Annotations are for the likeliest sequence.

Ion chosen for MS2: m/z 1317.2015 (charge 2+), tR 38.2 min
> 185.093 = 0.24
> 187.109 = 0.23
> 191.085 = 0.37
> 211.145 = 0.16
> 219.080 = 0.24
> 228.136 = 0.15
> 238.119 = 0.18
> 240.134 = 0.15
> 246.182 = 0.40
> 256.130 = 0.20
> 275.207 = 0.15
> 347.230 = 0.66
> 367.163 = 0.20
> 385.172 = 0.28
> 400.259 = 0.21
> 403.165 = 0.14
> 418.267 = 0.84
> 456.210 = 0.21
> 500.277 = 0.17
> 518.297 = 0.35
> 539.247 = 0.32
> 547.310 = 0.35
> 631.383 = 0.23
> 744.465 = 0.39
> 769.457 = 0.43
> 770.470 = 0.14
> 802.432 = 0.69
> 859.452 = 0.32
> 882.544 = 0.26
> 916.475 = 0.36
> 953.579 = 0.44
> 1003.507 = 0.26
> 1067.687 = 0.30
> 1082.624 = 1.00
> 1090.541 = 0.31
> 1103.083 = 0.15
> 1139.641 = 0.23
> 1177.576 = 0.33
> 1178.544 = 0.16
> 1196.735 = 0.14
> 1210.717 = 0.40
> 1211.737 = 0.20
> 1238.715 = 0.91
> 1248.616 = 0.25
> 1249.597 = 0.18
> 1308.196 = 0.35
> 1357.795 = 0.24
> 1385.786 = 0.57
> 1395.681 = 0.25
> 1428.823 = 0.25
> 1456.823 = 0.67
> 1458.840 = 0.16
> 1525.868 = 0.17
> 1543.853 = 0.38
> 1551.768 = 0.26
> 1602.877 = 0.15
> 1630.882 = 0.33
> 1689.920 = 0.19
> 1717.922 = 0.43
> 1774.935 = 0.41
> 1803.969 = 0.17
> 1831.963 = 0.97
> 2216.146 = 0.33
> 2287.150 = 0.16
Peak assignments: 187.109 b2+ | 238.119 internal-PGT-H2O | 246.182 y2+ | 256.130 internal-PGT | 347.230 y3+ | 385.172 internal-PGTE | 400.259 y4-H2O+ | 418.267 y4+ | 456.210 internal-PGTEA | 500.277 b5+ | 547.310 y5+ | 769.457 b7+ | 802.432 y8+ | 859.452 y9+ | 882.544 b8+ | 916.475 y10+ | 953.579 b9+ | 1003.507 y11+ | 1082.624 b10+ | 1090.541 y12+ | 1103.083 y23++ | 1139.641 b11+ | 1177.576 y13+ | 1210.717 a12+ | 1238.715 b12+ | 1248.616 y14+ | 1308.196 precursor-H2O++ | 1357.795 a13+ | 1385.786 b13+ | 1395.681 y15+ | 1428.823 a14+ | 1456.823 b14+ | 1543.853 b15+ | 1551.768 y17+ | 1630.882 b16+ | 1689.920 a17+ | 1717.922 b17+ | 1774.935 b18+ | 1803.969 a19+ | 1831.963 b19+ | 2287.150 b24+
Best candidate: SVIEALRLAEGVFASSSGGPGTEATVK
How sure: 99%
Modifications: none | Monoisotopic mass: 2632.3708 Da | Source protein: Putative Vitamin B12 transporter BtuB (NITMOv2_1830, A0A0K2GBC1) | Residues: 77-103 | Protein's organism: Nitrospira moscoviensis | Precursor neutral mass: 2632.388 Da | Stretches of unproven order: S1-V2, I3-E4, L6-R7, P20-T22, V26-K27

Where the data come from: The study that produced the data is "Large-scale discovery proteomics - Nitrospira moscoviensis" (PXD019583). Taxon: Nitrospira moscoviensis. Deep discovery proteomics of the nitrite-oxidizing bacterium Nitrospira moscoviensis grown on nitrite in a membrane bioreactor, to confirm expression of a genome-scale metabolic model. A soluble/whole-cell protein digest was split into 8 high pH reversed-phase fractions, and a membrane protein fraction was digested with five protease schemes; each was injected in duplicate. Recorded for this sample: strain: M-1; genome: NZ_CP011801.1; material: cells; medium: NOB mineral salts medium with nitrite; setting: membrane bioreactor, steady state; extract: membrane protein fraction (DDM solubilised). Proteins were proteolysed with trypsin. These spectra were measured on Q Exactive.